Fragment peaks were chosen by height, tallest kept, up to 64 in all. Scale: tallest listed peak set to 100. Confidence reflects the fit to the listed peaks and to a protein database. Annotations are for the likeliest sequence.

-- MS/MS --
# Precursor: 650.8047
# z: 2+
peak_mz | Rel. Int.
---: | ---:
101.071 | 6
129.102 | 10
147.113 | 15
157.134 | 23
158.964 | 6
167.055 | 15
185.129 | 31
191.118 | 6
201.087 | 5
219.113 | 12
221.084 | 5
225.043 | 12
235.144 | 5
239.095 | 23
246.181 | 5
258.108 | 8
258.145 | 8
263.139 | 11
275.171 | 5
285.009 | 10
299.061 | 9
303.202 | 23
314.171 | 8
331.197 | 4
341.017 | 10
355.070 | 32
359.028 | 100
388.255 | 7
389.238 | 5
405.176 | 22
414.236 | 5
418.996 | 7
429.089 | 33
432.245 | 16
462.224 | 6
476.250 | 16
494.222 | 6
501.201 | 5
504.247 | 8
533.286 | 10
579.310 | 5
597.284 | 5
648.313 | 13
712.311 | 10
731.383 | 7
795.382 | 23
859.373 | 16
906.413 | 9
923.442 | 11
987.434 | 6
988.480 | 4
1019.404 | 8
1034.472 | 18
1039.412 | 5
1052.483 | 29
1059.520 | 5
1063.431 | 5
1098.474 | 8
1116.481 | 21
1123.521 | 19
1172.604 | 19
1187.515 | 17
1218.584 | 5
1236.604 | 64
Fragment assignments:
147.11 → y1 +K
597.28 → y4 +M(+15.99)M(+15.99)R
712.31 → y5 +D
859.37 → y6 +F
987.43 → y7 +Q
494.22 → y7^2
1116.48 → y8 +E
1187.52 → y9 +A
185.13 → b2 +LA
314.17 → b3 +E
129.10 → y1-H2O
533.29 → y4-CH4SO
648.31 → y5-CH4SO
795.38 → y6-CH4SO
923.44 → y7-CH4SO
462.22 → y7-CH4SO^2
1052.48 → y8-CH4SO
1098.47 → y8-H2O
1123.52 → y9-CH4SO
157.13 → a2
101.07 → imm. Q
Proposed peptides:
#1 LAEQFDM(+15.99)M(+15.99)RK, probability 0.99
Precursor mass error: -0.2 ppm
Matched intensity: 33%
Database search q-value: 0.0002

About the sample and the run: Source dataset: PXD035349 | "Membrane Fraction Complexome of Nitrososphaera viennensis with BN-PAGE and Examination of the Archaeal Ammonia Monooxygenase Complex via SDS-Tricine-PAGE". The sample analysed here came from Nitrososphaera viennensis EN76. Experimental condition: strain: EN76; material: membrane fraction; medium: freshwater medium with ammonium chloride and pyruvate; setting: continuous bioreactor culture; extract: n-dodecyl-beta-D-maltoside solubilised membrane proteins, gel bands. The sample was digested using trypsin. Instrument | Q Exactive HF. Charge deconvolution was applied to those fragments whose charge was readable.